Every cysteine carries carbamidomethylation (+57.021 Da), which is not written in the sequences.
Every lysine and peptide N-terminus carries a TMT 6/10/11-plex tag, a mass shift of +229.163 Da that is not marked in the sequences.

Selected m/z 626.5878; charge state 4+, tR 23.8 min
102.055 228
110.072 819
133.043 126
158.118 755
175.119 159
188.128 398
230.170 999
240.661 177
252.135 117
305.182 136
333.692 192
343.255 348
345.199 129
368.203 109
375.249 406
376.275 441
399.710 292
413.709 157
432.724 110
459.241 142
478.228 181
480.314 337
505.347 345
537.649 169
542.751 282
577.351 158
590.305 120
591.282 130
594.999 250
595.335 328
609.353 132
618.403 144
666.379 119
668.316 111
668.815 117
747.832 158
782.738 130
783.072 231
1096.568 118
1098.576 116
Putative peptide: EGSSSSEGRGDTDKYLK
ID confidence: fairly confident, 90%
Calculated monoisotopic mass: 2502.3170 Da
Precursor mass error: +2.0 ppm
Bonds covered: 4 of 16
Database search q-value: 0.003
Protein's organism: Mus musculus
Observed mass: 2502.322 Da
Stretches of unproven order: E1-S4, S5-E7, G8-D13, K14-L16
Identified fragments: Imm-E 102.06; tag ion 230.17; y1+ 376.28; y4++ 505.35; y10+++ 537.65; b4+ 590.31; b13++ 747.83

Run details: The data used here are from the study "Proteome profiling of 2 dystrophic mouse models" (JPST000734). Organism(s): Mus musculus. Experimental condition: strain: C57BL/6 background; material: tibialis anterior muscle; health: mixed: healthy and Duchenne muscular dystrophy models; time: 16 weeks of age; multiplexed genotypes: wild type, mdx, mdx52 (3 mice each); fraction: IEF fraction 63. The proteins underwent trypsin digestion. The spectra come from Q Exactive, and fragmentation was by HCD.